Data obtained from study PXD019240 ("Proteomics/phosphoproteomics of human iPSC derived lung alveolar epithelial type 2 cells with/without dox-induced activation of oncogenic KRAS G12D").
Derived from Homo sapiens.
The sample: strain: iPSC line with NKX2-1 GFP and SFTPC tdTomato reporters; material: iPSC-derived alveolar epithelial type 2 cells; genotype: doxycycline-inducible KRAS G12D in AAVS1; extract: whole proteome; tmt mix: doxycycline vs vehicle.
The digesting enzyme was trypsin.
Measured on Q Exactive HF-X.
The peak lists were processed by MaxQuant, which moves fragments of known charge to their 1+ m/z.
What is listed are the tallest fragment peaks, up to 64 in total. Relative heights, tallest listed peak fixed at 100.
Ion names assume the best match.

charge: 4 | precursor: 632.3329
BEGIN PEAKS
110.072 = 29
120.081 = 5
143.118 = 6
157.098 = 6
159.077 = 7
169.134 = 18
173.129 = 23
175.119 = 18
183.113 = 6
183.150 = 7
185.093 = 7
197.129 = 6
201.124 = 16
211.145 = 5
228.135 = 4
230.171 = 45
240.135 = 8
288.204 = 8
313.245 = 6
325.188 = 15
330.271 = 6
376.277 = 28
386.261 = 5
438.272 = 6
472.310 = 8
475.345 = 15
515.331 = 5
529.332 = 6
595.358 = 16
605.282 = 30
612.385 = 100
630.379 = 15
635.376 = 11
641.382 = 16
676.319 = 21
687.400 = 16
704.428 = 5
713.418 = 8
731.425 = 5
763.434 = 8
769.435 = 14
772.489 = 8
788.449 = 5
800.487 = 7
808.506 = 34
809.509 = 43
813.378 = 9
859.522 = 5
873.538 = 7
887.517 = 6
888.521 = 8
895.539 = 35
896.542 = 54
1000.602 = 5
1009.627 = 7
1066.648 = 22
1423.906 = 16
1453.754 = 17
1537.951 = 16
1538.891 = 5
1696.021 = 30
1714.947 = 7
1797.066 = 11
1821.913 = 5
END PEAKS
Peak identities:
376.28: y(1) +K[TMT6plex]
475.35: y(2) +V
635.38: y(3) +C[Carbamidomethyl]
763.43: y(5) +GA
605.28: b(3) +[TMT6plex]-EMD
676.32: b(4) +A
813.38: b(5) +H
1453.75: b(9)
110.07: imm H
120.08: imm F
230.17: intact tag
Suggested sequence: [TMT6plex]-EMDAHPK[TMT6plex]ADYFGAC[Carbamidomethyl]VK[TMT6plex] (firm)
Elemental formula: C104[13C]12H179N24[15N]3O31S2; Precursor mass error: +0.4 ppm; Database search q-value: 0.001; Organism: Homo sapiens; Precursor neutral mass: 2525.302 Da; Residues the ladder does not order: E1-D3, P6-D9, Y10-F11, G12-A13